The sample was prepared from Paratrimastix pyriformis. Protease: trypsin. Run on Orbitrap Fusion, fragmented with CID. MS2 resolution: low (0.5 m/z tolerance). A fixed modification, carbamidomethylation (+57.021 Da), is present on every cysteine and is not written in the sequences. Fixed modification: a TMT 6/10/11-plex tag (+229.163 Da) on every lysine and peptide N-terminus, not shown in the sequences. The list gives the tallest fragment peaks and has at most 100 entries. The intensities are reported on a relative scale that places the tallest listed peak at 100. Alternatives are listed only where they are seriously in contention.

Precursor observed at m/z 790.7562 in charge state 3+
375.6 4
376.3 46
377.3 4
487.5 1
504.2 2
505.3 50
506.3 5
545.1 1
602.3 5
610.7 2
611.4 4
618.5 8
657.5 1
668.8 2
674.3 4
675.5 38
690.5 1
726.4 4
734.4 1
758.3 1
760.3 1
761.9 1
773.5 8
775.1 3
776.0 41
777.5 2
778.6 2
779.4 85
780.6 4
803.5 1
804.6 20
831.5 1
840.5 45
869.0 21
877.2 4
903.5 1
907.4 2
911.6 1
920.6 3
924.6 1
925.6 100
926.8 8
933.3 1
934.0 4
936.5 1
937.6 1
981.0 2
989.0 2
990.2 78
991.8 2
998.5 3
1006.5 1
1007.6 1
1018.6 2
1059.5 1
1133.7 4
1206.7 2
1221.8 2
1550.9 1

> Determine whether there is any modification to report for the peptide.
Yes: oxidation on M1.

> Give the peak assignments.
y1: 376.3
y2: 505.3
y3: 618.5
y4: 675.5
y5: 804.6
y8: 1133.7
b4: 690.5
b14^2+: 877.2
b9-18^2+: 610.7
b12-18^2+: 775.1
y2 M+1: 506.3

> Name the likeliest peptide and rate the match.
1. M(ox)VDVVFSTLDDVEGLEK [firm]

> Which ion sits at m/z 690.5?
The peak at m/z 690.5 comes from b4, that is, the first 4 residues (MVDV), charge 1+.